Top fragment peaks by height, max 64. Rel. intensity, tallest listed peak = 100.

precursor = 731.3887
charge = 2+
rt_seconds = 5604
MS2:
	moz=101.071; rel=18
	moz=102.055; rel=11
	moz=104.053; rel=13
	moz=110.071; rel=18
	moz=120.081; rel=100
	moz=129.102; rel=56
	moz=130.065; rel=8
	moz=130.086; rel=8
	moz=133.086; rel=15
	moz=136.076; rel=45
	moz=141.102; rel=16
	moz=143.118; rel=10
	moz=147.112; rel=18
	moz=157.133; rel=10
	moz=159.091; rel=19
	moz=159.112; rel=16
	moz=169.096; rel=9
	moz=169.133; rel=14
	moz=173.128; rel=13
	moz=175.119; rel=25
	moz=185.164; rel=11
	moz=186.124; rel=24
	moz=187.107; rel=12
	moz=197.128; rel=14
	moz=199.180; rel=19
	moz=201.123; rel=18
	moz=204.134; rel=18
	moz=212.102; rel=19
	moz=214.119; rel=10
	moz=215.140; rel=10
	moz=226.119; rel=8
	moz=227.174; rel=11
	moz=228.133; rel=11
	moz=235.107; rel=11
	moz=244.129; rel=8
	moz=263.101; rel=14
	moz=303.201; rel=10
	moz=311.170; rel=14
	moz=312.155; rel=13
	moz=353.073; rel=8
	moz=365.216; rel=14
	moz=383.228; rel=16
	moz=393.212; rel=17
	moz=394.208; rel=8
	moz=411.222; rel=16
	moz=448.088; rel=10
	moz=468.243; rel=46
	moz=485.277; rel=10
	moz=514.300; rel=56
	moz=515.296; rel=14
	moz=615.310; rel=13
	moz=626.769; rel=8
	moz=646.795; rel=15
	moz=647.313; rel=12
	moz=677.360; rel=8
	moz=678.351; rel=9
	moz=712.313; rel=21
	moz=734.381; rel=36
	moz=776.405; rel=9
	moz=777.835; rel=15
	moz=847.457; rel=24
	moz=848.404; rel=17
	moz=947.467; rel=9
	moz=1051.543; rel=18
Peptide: [Gln->pyro-Glu]-QISVGFIGYPNVGK - 99%
Modified residues: cyclisation to pyroglutamate on the N-terminus | Molecular formula: C69H104N16O19 | Monoisotopic mass: 1460.7664 Da | Error: -2.4 ppm | Share of listed intensity explained: 60% | Backbone bonds with an ion: 10 of 13 | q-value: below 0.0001 | Protein match: Nucleolar GTP-binding protein 2 (GNL2, Q13823) | Residues: 310-323 | Organism: Homo sapiens | Measured neutral mass: 1460.763 Da | Order taken from the database: Q1-S3, P10-N11
Explained peaks: 147.112 is y1+, 204.134 is y2+, 303.201 is y3+, 514.300 is y5+, 677.360 is y6+, 734.381 is y7+, 847.457 is y8+, 1051.543 is y10+, 312.155 is b3+, 411.222 is b4+, 468.243 is b5+, 615.310 is b6+, 129.102 is y1-H2O+, 130.086 is y1-NH3+, 186.124 is y2-H2O+, 187.107 is y2-NH3+, 393.212 is b4-H2O+, 197.128 is a2+, 383.228 is a4+, 173.128 is int(IS-CO), 201.123 is int(IS), 212.102 is int(PN), 214.119 is int(NV), 226.119 is int(SVG-H2O), 244.129 is int(SVG), 311.170 is int(PNV), 101.071 is imm. Q, 120.081 is imm. F, 136.076 is imm. Y

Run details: Sampled organism(s): Homo sapiens. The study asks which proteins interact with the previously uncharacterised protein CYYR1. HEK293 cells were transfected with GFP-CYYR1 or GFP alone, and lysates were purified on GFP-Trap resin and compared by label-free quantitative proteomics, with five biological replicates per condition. Sample conditions: strain: HEK293; material: cell lysate; extract: GFP-Trap affinity pull-down. Peptides were produced with trypsin as the protease. Data were collected with HCD fragmentation on Q Exactive HF-X.